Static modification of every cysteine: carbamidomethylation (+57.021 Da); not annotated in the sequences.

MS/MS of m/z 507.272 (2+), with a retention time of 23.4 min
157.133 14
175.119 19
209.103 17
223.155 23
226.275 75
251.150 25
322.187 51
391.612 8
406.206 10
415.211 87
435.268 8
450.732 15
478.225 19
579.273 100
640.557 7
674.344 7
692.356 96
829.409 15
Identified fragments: 175.12 is y1; 478.23 is y4; 579.27 is y5; 692.36 is y6; 829.41 is y7; 415.21 is y7++; 450.73 is y8++; 322.19 is b3; 435.27 is b4; 674.34 is y6-H2O; 406.21 is y7-H2O++; 157.13 is a2; 209.10 is int. AH; 223.16 is int. HL-CO; 251.15 is int. HL
Peptide call: LAHLTSSER (99%)
Modifications: none
Formula: C42H72N14O15
Intensity explained: 85%
Bonds covered: 6 of 8
Protein match: Uncharacterized protein (CHLRE_03g193050v5, A0A2K3DYG2)
Measured neutral mass: 1012.529 Da
Order taken from the database: S6-E8

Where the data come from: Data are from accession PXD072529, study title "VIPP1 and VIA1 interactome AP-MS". The study's record names Synechocystis sp. PCC 6803 and Chlamydomonas reinhardtii. The proteins were cleaved with trypsin. Fragmentation | HCD.